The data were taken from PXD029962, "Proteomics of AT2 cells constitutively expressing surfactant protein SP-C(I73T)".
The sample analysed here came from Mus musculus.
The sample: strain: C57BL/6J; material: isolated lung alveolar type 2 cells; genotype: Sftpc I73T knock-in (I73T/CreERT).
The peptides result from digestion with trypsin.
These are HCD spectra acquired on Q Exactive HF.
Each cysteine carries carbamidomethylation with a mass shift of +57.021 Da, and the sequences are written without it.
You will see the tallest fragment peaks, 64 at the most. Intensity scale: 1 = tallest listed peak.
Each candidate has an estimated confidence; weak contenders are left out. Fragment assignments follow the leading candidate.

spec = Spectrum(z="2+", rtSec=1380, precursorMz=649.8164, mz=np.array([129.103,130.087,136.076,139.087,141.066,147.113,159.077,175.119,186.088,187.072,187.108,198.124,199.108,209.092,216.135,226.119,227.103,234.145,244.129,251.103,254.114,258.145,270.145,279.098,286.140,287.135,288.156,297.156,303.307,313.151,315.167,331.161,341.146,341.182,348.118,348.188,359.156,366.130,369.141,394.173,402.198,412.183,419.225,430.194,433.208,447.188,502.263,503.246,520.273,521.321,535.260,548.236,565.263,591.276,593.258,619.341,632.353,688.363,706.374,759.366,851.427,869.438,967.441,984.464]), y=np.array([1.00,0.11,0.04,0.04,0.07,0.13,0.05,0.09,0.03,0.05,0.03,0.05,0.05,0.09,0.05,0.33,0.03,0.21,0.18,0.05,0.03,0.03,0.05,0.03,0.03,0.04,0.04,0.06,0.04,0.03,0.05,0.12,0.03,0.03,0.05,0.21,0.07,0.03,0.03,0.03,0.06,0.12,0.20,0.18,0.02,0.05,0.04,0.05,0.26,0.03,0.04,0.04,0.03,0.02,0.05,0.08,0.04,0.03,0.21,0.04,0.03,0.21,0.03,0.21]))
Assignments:
147.11: y1 +K
234.15: y2 +S
348.19: y3 +N
419.23: y4 +A
520.27: y5 +T
619.34: y6 +V
706.37: y7 +S
869.44: y8 +Y
984.46: y9 +D
187.07: b2 +AD
315.17: b3 +K
430.19: b4 +D
593.26: b5 +Y
129.10: y1-H2O
130.09: y1-NH3
216.14: y2-H2O
331.16: y3-NH3
402.20: y4-NH3
502.26: y5-H2O
503.25: y5-NH3
688.36: y7-H2O
851.43: y8-H2O
967.44: y9-NH3
297.16: b3-H2O
412.18: b4-H2O
159.08: a2
565.26: a5
186.09: int AN
187.11: int SV
244.13: int DK
251.10: int YS
270.15: int SVT-H2O
279.10: int DY
287.14: int TAN
288.16: int SVT
348.12: int DYS-H2O
359.16: int DKD
366.13: int DYS
136.08: Y immonium
Plausible peptides:
1. ADKDYSVTANSK 0.99
Modified residues: none; Chemical formula: C54H87N15O22; Matched intensity: 77%; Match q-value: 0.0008; Protein: L-lactate dehydrogenase B chain (Ldhb, P16125); Residues: 80-91; Protein's organism: Mus musculus; Termini: one end was not made by the enzyme